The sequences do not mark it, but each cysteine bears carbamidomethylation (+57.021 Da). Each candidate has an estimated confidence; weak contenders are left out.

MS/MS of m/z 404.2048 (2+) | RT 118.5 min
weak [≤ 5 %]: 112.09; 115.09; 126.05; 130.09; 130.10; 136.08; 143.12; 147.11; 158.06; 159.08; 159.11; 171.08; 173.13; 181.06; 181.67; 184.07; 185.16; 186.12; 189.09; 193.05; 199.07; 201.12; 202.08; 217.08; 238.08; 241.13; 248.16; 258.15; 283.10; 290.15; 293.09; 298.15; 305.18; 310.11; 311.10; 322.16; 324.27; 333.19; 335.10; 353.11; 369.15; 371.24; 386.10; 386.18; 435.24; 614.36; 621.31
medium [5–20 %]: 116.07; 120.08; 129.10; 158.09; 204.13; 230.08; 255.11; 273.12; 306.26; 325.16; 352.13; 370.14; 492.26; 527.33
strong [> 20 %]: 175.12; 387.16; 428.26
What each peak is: immonium R-NH3 (112.09), y1-NH3 (158.09), y1 (175.12), a2 (189.09), b2-H2O (199.07), b2 (217.08), y2-CH4SO (258.15), y2 (322.16), y3-CH4SO (371.24), y4-CH4SO (428.26), y3 (435.24), y4 (492.26), y5-CH4SO (527.33), y6-CH4SO (614.36)
Top hit: ESVGLM[Oxidation]R
Chance of being right: 98%
PTMs: oxidation on M6
Explained intensity: 45%
Bonds covered: 5 of 6
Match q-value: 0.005

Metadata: Sampled organism(s): Mycobacterium tuberculosis H37Rv. The proteins had been digested by trypsin. Spectrometer: Orbitrap Eclipse.